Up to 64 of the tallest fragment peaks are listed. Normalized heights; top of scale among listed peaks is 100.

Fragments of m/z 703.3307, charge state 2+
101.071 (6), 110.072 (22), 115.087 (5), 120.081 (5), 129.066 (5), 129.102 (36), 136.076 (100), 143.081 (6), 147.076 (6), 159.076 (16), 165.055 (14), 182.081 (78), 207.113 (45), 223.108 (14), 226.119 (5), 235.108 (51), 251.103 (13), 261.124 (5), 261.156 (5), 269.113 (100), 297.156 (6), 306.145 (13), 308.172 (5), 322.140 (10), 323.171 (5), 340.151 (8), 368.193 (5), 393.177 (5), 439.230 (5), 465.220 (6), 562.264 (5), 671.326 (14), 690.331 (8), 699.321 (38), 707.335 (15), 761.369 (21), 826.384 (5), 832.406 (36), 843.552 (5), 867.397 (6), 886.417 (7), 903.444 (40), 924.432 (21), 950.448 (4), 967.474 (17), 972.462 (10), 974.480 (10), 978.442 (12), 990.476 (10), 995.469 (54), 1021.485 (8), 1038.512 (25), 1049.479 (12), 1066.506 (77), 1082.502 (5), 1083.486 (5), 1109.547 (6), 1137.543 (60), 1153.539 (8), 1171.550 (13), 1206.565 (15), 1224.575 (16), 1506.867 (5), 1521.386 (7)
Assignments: y2 = 269.113, immonium Y = 136.076, y1 = 182.081, b10 = 1066.506, b11 = 1137.543, b9 = 995.469, b2 = 235.108, a2 = 207.113, b6 = 699.321, a10 = 1038.512, immonium H = 110.072, b8 = 924.432, a9 = 967.474, b12 = 1224.575, int AS = 159.076, y7 = 707.335, b12-H2O = 1206.565, a6 = 671.326, y11 = 1171.550, y2-H2O = 251.103, b3 = 306.145, b10-NH3 = 1049.479, b9-NH3 = 978.442, y3-H2O = 322.140, y9 = 972.462, y3 = 340.151, y11-H2O = 1153.539, a11 = 1109.547, immonium Q = 101.071, int PQA = 297.156, int AA = 143.081, int AQQH = 465.220, int PQ = 226.119, y4-H2O = 393.177, y8-H2O = 826.384, y10-H2O = 1082.502, int PQAA = 368.193, int AA-CO = 115.087, b5 = 562.264, int PQAAA = 439.230, y10-NH3 = 1083.486
Rank 1: YAAQQHPQAAASY (confidence 0.99)
Mods: none
Backbone bonds with an ion: 10 of 12
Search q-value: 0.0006

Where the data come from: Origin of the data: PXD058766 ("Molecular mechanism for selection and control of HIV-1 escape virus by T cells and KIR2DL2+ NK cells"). Organisms in this study: Homo sapiens and Human immunodeficiency virus 1. Recorded for this sample: strain: CD4.221-C*12:02; material: B lymphoblastoid cells; treatment: HIV-1 NL4-3 PolV472A infection; genotype: virus Pol V472A mutant; time: 3 days post infection; extract: HLA class I peptides (W6/32 immunoprecipitation); fraction: even fraction pool. Keep in mind that nobody digested this sample with a protease before measuring it. Which instrument? Q Exactive HF.